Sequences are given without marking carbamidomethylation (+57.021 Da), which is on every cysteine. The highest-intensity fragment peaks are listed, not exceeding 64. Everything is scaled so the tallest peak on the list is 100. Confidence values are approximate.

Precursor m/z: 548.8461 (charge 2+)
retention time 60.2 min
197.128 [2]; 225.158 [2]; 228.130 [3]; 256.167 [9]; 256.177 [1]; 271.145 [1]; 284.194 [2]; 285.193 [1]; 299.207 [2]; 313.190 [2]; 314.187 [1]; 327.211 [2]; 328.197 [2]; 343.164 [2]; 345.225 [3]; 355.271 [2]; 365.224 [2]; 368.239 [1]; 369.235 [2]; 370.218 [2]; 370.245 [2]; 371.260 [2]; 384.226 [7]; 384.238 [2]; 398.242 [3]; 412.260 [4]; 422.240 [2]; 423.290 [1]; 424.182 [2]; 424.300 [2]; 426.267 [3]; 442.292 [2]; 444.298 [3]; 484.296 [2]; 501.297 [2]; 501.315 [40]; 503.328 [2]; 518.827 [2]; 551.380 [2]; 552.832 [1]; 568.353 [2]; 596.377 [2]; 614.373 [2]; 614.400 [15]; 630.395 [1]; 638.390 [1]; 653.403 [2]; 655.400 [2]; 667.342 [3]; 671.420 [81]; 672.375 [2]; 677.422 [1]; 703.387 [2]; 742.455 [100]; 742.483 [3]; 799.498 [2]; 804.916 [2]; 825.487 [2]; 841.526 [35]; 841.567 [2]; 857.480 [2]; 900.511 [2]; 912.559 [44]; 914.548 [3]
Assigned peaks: 345.225 is y3; 444.298 is y4; 501.315 is y5; 614.400 is y6; 671.420 is y7; 742.455 is y8; 841.526 is y9; 912.559 is y10; 256.167 is b3; 426.267 is b5; 596.377 is b7; 653.403 is b8; 328.197 is y3-17; 484.296 is y5-17
ID: ALAVAGLGVIGR [99%]
Mods: none
Precursor mass error: +1.1 ppm
Bond coverage: 8 of 11
Precursor neutral mass: 1095.678 Da
Residues the ladder does not order: A1-L2, I10-R12

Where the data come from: The sample derives from Adineta vaga. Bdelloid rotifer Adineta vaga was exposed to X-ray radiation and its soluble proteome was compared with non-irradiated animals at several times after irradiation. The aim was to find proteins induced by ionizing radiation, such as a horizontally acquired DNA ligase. Recorded for this sample: material: whole animal soluble protein extract. The peptides result from digestion with trypsin. For these measurements the instrument was timsTOF Pro.